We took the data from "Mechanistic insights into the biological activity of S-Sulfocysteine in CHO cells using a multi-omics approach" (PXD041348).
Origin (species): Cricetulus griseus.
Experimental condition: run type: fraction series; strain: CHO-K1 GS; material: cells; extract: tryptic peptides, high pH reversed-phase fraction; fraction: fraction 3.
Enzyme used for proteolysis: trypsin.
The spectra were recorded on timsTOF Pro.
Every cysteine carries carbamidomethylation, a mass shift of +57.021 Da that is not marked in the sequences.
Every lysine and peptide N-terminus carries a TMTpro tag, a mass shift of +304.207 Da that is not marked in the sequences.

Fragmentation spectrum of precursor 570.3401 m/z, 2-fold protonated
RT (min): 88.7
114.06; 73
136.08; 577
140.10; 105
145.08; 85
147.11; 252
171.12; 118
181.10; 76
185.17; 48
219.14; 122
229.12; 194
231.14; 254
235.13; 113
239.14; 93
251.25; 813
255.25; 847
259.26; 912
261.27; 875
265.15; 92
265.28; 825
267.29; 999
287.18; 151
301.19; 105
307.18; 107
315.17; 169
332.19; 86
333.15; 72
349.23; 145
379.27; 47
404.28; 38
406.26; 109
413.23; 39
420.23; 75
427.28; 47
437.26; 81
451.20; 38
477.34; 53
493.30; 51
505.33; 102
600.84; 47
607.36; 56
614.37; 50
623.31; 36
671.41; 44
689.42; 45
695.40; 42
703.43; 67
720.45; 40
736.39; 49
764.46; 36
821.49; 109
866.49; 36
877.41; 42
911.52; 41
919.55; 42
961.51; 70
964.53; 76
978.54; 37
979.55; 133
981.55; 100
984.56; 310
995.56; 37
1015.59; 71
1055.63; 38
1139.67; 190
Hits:
1. VLGEYVR - 90%
Mods: only the fixed ones
Calculated monoisotopic mass: 1138.6671 Da
Matched intensity: 10%
Neutral mass: 1138.666 Da
What each peak is:
114.06; 73 (unassigned)
136.08; 577 (Y immonium)
140.10; 105 (unassigned)
145.08; 85 (unassigned)
147.11; 252 (unassigned)
171.12; 118 (unassigned)
181.10; 76 (unassigned)
185.17; 48 (unassigned)
219.14; 122 (unassigned)
229.12; 194 (unassigned)
231.14; 254 (unassigned)
235.13; 113 (unassigned)
239.14; 93 (unassigned)
251.25; 813 (unassigned)
255.25; 847 (unassigned)
259.26; 912 (unassigned)
261.27; 875 (unassigned)
265.15; 92 (unassigned)
265.28; 825 (unassigned)
267.29; 999 (unassigned)
287.18; 151 (unassigned)
301.19; 105 (unassigned)
307.18; 107 (unassigned)
315.17; 169 (unassigned)
332.19; 86 (unassigned)
333.15; 72 (unassigned)
349.23; 145 (unassigned)
379.27; 47 (unassigned)
404.28; 38 (b1)
406.26; 109 (unassigned)
413.23; 39 (unassigned)
420.23; 75 (y3-NH3)
427.28; 47 (unassigned)
437.26; 81 (unassigned)
451.20; 38 (unassigned)
477.34; 53 (unassigned)
493.30; 51 (unassigned)
505.33; 102 (unassigned)
600.84; 47 (unassigned)
607.36; 56 (unassigned)
614.37; 50 (unassigned)
623.31; 36 (y5)
671.41; 44 (unassigned)
689.42; 45 (unassigned)
695.40; 42 (unassigned)
703.43; 67 (b4)
720.45; 40 (unassigned)
736.39; 49 (y6)
764.46; 36 (unassigned)
821.49; 109 (unassigned)
866.49; 36 (b5)
877.41; 42 (unassigned)
911.52; 41 (unassigned)
919.55; 42 (unassigned)
961.51; 70 (unassigned)
964.53; 76 (unassigned)
978.54; 37 (unassigned)
979.55; 133 (unassigned)
981.55; 100 (unassigned)
984.56; 310 (unassigned)
995.56; 37 (unassigned)
1015.59; 71 (unassigned)
1055.63; 38 (unassigned)
1139.67; 190 (p)